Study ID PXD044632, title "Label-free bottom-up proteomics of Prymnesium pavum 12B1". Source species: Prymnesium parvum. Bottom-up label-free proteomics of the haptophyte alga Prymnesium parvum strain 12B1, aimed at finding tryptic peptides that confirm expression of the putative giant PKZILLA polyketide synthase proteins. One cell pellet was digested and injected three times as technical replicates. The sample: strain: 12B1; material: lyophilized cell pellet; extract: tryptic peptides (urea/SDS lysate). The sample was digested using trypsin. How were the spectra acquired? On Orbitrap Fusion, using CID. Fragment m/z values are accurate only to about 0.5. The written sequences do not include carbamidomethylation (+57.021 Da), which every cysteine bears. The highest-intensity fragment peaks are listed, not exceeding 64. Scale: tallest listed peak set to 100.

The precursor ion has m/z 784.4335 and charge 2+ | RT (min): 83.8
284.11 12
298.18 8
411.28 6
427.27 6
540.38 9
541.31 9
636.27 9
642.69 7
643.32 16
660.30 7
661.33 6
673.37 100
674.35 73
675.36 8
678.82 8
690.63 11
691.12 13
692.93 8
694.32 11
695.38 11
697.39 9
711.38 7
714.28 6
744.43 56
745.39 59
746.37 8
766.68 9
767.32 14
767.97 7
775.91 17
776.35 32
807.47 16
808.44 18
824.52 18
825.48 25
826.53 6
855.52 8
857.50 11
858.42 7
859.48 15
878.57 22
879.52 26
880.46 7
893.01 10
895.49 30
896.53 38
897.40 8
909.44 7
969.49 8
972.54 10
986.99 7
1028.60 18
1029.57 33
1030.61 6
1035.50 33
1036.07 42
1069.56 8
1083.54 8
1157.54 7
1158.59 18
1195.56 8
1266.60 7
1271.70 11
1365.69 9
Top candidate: IAILEGNLAPEGSVGK
Confidence in the match: fairly high
Mods: none
Precursor mass error: -5.9 ppm
Matched intensity: 34%
Backbone bonds with an ion: 6 of 15
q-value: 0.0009
From protein: dihydroxy-acid dehydratase (AB1Y20_002316, A0AB34J8S5)
Position in protein: 446-461
Protein's organism: Prymnesium parvum
Observed mass: 1566.852 Da
Order not fixed by the main ion series: I1-I3, G6-N7, P10-K16
Annotation:
673.37 → y7
744.43 → y8
776.35 → precursor-17^2+
895.49 → b9
878.57 → b9-17
1028.60 → y11
824.52 → b8
807.47 → b8-17
857.50 → y9
694.32 → b7-17
540.38 → b5
1365.69 → y14-18
298.18 → b3
711.38 → b7
1157.54 → y12
858.42 → y9 iso1
411.28 → b4